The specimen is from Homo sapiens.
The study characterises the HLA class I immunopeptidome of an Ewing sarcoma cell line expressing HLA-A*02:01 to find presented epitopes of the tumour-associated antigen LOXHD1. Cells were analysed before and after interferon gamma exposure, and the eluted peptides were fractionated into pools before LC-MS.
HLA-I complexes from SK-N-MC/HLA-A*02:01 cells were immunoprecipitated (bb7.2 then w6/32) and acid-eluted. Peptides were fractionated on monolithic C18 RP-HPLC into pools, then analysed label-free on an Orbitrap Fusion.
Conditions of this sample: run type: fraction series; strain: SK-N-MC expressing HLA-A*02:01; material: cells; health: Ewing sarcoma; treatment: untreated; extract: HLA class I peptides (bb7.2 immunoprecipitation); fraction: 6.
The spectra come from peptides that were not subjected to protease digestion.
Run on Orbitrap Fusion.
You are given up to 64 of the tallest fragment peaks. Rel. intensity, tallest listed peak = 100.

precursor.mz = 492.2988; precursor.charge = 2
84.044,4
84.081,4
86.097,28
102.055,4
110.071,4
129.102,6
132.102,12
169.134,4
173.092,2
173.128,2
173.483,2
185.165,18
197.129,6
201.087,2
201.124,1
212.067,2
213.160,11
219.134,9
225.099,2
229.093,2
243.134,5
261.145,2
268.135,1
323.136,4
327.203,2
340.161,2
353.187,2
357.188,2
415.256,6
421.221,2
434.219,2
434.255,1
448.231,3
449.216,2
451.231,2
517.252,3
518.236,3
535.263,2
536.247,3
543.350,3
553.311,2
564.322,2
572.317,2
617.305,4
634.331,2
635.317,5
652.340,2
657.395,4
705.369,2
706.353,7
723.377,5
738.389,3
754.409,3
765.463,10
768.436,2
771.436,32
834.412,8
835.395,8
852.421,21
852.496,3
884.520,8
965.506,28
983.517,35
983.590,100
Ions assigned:
84.081	immonium K-NH3
86.097	immonium L/I
132.102	y1
185.165	a2
201.124	y2-H2O
213.160	b2
219.134	y2
327.203	b3
357.188	int(NNK)
415.256	y4
434.255	y8-NH3++
543.350	y5
657.395	y6
754.409	y7-NH3
765.463	b7
771.436	y7
852.496	b8
884.520	y8
983.590	precursor
Best candidate: VLNNKPVSL
Confidence in the match: 0.99
Mods: none | Calculated mass: 982.5811 Da | Error: +1.9 ppm | Intensity explained: 55% | Bonds covered: 7 of 8 | From protein: Lysine-specific histone demethylase 1A (KDM1A, O60341) | Protein positions: 400-408 | Taxon: Homo sapiens